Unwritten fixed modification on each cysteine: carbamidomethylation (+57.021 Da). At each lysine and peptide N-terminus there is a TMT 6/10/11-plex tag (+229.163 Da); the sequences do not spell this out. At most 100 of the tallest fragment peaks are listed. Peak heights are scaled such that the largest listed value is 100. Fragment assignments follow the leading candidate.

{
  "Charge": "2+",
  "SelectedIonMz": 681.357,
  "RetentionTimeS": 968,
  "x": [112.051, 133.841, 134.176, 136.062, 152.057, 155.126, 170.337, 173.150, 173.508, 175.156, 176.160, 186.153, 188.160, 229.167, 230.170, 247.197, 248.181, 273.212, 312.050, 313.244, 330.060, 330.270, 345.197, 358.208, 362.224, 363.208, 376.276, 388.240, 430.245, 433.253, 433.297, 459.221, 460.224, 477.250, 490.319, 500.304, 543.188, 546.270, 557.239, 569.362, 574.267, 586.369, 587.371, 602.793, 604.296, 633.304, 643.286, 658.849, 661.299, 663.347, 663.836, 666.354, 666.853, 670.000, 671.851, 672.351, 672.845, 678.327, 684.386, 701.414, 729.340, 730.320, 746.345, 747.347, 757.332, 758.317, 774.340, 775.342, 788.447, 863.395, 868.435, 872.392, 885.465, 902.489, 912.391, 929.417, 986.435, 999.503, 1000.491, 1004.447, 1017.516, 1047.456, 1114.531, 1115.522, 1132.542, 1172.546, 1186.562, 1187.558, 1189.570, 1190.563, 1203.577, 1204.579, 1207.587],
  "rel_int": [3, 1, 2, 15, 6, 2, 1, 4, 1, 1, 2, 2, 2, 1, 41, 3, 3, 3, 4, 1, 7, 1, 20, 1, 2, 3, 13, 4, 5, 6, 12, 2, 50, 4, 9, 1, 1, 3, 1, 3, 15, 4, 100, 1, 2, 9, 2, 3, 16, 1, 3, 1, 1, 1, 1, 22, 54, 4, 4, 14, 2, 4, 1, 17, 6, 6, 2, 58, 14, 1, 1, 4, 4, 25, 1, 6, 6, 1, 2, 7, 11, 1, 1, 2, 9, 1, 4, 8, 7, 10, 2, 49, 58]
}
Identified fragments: 587.371 y(4) | 775.342 b(5) | 672.845 precursor-NH3++ | 460.224 b(2) | 230.170 tag ion | 902.489 y(7) | 672.351 precursor-H2O++ | 345.197 b(1) | 747.347 a(5) | 661.299 b(4) | 574.267 b(3) | 701.414 y(5) | 788.447 y(6) | 376.276 y(1) | 433.297 y(2) | 1017.516 y(8) | 490.319 y(3) | 633.304 a(4) | 986.435 b(8) | 757.332 b(5)-H2O | 929.417 b(7) | 758.317 b(5)-NH3 | 885.465 y(7)-NH3 | 684.386 y(5)-NH3 | 872.392 b(6) | 569.362 y(4)-H2O | 546.270 a(3) | 643.286 b(4)-H2O | 1000.491 y(8)-NH3 | 999.503 y(8)-H2O | 912.391 b(7)-NH3 | 557.239 b(3)-NH3
Rank 1: DDNSNPGGK
Assignment confidence: very high
Chemical formula: C50[13C]8H94N14[15N]2O21
Monoisotopic mass: 1360.6989 Da
Share of listed intensity explained: 66%
Bond coverage: 8 of 8
From protein: Secretogranin-3 (SCG3, Q8WXD2)
Taxon: Homo sapiens
Residues the ladder does not order: none

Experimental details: The analysed material came from Homo sapiens. The digesting enzyme was trypsin. Instrument and fragmentation method: LTQ Orbitrap, HCD.